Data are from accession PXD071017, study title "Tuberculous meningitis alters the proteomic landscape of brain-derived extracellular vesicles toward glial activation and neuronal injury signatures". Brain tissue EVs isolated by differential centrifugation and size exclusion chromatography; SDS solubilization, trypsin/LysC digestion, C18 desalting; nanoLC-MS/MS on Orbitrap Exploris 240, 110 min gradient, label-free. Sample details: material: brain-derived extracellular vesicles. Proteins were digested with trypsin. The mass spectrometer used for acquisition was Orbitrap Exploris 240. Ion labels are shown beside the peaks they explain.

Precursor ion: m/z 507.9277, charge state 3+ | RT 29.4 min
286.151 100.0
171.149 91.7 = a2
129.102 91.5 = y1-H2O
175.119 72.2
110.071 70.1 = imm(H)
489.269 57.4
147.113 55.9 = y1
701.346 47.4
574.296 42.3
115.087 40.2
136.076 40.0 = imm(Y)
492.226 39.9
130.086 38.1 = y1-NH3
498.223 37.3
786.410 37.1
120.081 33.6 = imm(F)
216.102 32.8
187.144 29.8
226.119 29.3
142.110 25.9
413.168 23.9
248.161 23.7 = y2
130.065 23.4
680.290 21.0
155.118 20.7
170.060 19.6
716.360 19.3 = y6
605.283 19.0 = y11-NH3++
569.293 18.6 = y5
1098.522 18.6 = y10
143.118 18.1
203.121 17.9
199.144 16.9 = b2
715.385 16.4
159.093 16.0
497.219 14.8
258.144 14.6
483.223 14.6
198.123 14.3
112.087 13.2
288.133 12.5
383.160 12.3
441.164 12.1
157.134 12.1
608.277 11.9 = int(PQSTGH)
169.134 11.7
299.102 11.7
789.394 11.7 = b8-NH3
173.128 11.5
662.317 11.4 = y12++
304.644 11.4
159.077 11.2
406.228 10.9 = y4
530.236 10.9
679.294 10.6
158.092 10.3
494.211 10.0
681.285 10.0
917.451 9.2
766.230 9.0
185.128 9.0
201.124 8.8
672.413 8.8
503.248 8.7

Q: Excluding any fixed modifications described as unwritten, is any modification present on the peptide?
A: No, there is none to report.

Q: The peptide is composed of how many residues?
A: Residues: 14.

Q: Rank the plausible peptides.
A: VVPQSTGHFYSATK
Certainty: 99%

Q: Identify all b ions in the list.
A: b2.

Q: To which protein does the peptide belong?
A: Dehydrogenase/reductase SDR family member 11 (DHRS11, A0A2Z6DUF7), residues 157 to 170.